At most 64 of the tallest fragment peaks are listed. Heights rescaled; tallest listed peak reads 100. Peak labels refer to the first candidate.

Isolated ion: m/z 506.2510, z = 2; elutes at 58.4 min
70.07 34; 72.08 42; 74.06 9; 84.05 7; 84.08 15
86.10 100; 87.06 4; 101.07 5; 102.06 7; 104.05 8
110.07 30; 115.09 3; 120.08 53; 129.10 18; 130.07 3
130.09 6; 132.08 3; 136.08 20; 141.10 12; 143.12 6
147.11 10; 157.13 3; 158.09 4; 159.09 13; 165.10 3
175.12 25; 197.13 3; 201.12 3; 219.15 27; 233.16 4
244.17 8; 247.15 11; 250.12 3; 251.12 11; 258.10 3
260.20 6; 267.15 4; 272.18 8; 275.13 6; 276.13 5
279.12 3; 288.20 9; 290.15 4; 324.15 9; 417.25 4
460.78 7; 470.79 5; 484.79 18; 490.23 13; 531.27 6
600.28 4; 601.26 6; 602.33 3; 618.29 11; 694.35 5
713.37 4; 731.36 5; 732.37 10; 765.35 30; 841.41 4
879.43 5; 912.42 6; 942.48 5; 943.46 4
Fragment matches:
175.12 y1
290.15 y2
490.23 y4
618.29 y5
765.35 y6
912.42 y7
247.15 b2
158.09 y1-NH3
600.28 y5-H2O
601.26 y5-NH3
219.15 a2
72.08 imm. V
84.05 imm. E-H2O
101.07 imm. Q
102.06 imm. E
120.08 imm. F
Sequences that fit: {"VFFQAEDR": "99%"}
Mods: none
Theoretical neutral mass: 1010.4821 Da
Explained intensity: 35%
Protein: Activator of basal transcription 1 (ABT1, Q9ULW3)
Position in protein: 75-82
Precursor neutral mass: 1010.487 Da
Residues whose order the peaks leave open: A5-E6

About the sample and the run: The biological material was derived from Homo sapiens. Conditions of this sample: material: anti-Flag immunoprecipitate from whole-cell lysate; extract: Flag affinity pull-down, SDS-PAGE gel bands. Digestion enzyme: trypsin. MS/MS on Q Exactive HF, fragmentation by HCD.